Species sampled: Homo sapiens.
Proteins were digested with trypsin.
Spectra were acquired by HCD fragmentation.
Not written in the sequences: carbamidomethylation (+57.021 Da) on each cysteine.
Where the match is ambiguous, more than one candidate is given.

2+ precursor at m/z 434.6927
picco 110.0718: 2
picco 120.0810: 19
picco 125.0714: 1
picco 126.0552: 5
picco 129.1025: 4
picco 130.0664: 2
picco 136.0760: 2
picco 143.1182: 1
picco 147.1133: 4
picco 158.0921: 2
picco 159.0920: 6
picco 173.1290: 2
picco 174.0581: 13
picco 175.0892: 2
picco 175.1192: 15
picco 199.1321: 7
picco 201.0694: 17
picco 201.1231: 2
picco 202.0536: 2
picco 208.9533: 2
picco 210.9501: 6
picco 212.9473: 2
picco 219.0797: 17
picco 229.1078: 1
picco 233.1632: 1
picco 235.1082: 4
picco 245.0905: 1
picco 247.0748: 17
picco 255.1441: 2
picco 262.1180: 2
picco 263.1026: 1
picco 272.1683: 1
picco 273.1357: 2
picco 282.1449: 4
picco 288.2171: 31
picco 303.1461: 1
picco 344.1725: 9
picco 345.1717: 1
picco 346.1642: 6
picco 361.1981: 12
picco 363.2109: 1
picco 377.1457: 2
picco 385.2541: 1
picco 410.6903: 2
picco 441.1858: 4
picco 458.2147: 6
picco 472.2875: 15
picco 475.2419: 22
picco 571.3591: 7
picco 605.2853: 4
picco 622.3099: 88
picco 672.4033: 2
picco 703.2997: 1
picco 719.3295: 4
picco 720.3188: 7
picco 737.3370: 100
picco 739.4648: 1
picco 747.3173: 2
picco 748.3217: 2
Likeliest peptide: MDFNWR
How sure: 99%
Modifications: none
Formula: C39H53N11O10S
Matched intensity: 66%
Bond coverage: 5 of 5
Protein match: Transmembrane protein 39B (TMEM39B, Q9GZU3)
Taxon: Homo sapiens
Residues whose order the peaks leave open: none
Ion assignments:
175.1192: y1 +R
361.1981: y2 +W
475.2419: y3 +N
622.3099: y4 +F
737.3370: y5 +D
247.0748: b2 +MD
158.0921: y1-NH3
344.1725: y2-NH3
458.2147: y3-NH3
605.2853: y4-NH3
303.1461: y4-NH3++
719.3295: y5-H2O
219.0797: a2
235.1082: int. DF-CO
262.1180: int. FN
263.1026: int. DF
377.1457: int. DFN
120.0810: imm(F)
159.0920: imm(W)